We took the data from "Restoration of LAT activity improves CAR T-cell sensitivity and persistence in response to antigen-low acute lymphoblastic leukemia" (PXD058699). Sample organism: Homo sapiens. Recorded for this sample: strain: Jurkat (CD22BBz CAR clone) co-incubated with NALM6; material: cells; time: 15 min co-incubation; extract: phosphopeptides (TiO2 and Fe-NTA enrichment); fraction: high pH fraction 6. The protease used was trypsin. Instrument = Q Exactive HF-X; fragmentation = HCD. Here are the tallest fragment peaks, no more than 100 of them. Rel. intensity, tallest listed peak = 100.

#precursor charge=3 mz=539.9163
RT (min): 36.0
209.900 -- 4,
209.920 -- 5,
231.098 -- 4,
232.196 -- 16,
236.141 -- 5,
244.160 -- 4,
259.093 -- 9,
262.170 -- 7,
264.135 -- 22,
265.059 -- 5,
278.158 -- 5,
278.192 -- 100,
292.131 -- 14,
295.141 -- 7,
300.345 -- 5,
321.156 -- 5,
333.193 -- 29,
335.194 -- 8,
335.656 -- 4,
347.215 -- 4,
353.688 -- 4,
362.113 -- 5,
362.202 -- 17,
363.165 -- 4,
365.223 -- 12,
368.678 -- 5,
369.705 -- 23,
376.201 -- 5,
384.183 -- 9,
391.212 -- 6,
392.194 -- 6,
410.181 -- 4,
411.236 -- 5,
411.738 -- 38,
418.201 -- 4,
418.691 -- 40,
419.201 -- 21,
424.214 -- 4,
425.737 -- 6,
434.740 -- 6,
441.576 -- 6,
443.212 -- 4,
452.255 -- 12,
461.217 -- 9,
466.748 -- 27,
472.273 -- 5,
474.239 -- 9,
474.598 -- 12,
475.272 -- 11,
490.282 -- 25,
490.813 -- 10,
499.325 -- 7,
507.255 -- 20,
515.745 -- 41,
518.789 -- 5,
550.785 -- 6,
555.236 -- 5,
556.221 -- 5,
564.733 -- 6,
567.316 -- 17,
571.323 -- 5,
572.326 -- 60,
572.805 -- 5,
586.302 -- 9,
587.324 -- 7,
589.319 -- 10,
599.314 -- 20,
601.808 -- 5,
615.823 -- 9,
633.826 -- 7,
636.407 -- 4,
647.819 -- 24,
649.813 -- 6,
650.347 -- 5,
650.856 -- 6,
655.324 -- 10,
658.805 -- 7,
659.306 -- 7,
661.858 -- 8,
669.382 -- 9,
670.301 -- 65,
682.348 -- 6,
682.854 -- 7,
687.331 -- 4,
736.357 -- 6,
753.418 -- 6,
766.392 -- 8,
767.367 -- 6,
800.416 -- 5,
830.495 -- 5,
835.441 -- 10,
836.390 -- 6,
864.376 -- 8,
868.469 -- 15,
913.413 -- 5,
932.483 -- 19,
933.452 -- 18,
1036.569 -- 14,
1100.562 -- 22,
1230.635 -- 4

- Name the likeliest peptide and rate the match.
  VK[Label:2H(4)]EEPPS[Phospho]PPQS[Phospho]PR[Label:13C(6)], 0.99

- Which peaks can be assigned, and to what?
  b2 at 232.20, y2 at 278.19, y6-H3PO4^2 at 335.19, y5^2 at 335.66, y3-H3PO4 at 347.22, int. PPS[Phospho] at 362.11, y6^2 at 384.18, int. K[Label:2H(4)]EE at 391.21, y7-H3PO4^2 at 418.69, b8-H3PO4^2 at 425.74, b4-H2O at 472.27, y4-H3PO4 at 475.27, b4 at 490.28, parent-H3PO4^3 at 507.26, y9-H3PO4^2 at 515.75, y4-H2O at 555.24, y4-NH3 at 556.22, y9^2 at 564.73, y5-H3PO4 at 572.33, y6-H3PO4 at 669.38, y5 at 670.30, b7-H3PO4 at 753.42, y6 at 767.37, y7-H3PO4 at 836.39

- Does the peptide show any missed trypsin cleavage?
  No site was missed.

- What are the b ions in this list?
  b2 and b4.